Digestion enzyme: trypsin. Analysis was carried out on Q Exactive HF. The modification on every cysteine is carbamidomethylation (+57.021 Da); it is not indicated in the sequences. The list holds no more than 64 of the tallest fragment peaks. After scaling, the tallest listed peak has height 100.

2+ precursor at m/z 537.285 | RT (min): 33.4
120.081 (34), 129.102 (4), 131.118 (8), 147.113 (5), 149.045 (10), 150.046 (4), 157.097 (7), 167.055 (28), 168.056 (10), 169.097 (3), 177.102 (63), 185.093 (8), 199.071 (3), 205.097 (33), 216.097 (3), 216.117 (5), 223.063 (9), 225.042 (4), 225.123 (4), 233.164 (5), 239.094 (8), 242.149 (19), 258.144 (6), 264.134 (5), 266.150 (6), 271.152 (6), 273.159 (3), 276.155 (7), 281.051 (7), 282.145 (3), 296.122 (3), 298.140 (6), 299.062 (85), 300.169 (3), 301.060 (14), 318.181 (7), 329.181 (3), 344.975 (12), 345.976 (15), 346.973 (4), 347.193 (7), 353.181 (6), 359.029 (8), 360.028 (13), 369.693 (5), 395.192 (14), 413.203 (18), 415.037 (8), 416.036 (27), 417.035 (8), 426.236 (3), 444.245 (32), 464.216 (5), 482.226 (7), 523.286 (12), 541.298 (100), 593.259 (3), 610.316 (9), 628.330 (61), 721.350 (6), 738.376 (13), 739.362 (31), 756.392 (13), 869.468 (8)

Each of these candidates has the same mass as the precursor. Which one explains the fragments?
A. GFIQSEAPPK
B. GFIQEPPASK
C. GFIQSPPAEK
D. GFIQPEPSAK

Option C, GFIQSPPAEK. The number of matched b and y ions is 8 for A, 6 for B, 11 for C and 6 for D.

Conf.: 0.99
Fragment annotation:
m/z 120.081: Imm-F
m/z 129.102: y1-H2O
m/z 147.113: y1
m/z 157.097: int SP-CO
m/z 169.097: int PA
m/z 177.102: a2
m/z 185.093: int SP
m/z 205.097: b2
m/z 216.097: int QS
m/z 242.149: int IQ
m/z 258.144: y2-H2O
m/z 264.134: int SPP-H2O
m/z 266.150: int PPA
m/z 271.152: y5²⁺
m/z 276.155: y2
m/z 282.145: int SPP
m/z 298.140: int PAE
m/z 300.169: b3-H2O
m/z 318.181: b3
m/z 329.181: y3-H2O
m/z 347.193: y3
m/z 353.181: int SPPA
m/z 369.693: y7-H2O²⁺
m/z 395.192: int PPAE
m/z 426.236: y4-H2O
m/z 444.245: y4
m/z 523.286: y5-H2O
m/z 541.298: y5
m/z 610.316: y6-H2O
m/z 628.330: y6
m/z 738.376: y7-H2O
m/z 739.362: y7-NH3
m/z 756.392: y7
m/z 869.468: y8